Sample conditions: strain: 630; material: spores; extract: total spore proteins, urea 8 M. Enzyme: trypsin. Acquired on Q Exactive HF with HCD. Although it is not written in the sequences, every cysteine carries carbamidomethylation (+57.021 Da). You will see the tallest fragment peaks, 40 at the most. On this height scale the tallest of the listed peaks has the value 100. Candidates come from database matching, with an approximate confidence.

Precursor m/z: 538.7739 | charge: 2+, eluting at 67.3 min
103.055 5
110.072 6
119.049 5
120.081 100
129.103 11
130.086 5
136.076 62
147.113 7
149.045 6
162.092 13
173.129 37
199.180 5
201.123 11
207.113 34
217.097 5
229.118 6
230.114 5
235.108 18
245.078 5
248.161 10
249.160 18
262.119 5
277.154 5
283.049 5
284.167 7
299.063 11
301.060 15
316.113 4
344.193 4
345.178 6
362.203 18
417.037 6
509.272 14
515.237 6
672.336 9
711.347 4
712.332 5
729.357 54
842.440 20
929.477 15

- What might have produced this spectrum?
  FSIGYFNTK
Probability correct: 99%

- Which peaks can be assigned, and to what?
  * 120.081 = Imm-F
* 136.076 = Imm-Y
* 729.357 = y6
* 173.129 = int. SI-CO
* 207.113 = a2
* 842.440 = y7
* 235.108 = b2
* 362.203 = y3
* 929.477 = y8
* 509.272 = y4
* 201.123 = int. SI
* 129.103 = y1-H2O
* 248.161 = y2
* 672.336 = y5
* 147.113 = y1
* 345.178 = y3-NH3
* 130.086 = y1-NH3
* 262.119 = int. FN
* 217.097 = b2-H2O
* 712.332 = y6-NH3
* 344.193 = y3-H2O
* 711.347 = y6-H2O

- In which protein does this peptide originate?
  cysteine desulfurase (CD630_36700, Q181S2), residues 355 to 363.

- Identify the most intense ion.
  The peak at m/z 120.081 is the ion Imm-F, which here means the immonium ion of phenylalanine.

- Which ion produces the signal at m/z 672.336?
  What appears at m/z 672.336 is y5, namely the last 5 residues (YFNTK), charge 1+.